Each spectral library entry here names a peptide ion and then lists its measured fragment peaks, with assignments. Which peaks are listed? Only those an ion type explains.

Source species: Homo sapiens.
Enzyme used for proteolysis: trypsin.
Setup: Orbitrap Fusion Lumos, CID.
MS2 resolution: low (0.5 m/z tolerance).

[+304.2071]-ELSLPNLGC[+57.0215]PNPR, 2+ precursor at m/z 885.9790
1337.7[27] y12
1288.7[14] b9
1224.6[29] y11
1137.5[24] y10
1025.5[17] y9 iso1
1024.5[100] y9
877.3[71] prec-H2O 2+
747.5[54] b4
700.3[20] y6
634.4[32] b3
547.3[21] b2
434.3[26] b1
ID confidence: 99%